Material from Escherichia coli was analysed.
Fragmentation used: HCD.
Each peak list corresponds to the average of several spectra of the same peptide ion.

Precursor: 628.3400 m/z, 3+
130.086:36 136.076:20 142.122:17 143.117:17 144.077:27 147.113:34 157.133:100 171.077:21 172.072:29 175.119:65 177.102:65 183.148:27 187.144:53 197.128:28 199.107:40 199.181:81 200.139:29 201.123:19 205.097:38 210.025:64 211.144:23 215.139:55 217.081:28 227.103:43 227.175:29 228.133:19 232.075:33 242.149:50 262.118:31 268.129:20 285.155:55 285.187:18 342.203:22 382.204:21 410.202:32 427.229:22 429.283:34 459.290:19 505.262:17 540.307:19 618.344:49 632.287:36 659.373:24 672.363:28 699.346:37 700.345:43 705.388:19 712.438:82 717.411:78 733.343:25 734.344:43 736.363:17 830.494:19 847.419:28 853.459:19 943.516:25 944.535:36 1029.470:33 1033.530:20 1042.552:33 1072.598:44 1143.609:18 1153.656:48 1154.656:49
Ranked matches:
1. NGLAC[+57.0215]ITPISALN[+0.9840]QPGKK (probable, 90%)
Modifications: carbamidomethylation on C5 and deamidation on N13
Calculated monoisotopic mass: 1881.9982 Da
Protein's organism: Escherichia coli
Fragment matches: y(1)-NH3 = 130.086, a(2) = 144.077, y(1) = 147.113, b(2) = 172.072, b(3)-NH3 = 268.129, b(3) = 285.155, y(4) = 429.283, y(5)-NH3 = 540.307, y(6) = 672.363, y(9) = 943.516, y(11) = 1153.656, y(11) M+1 = 1154.656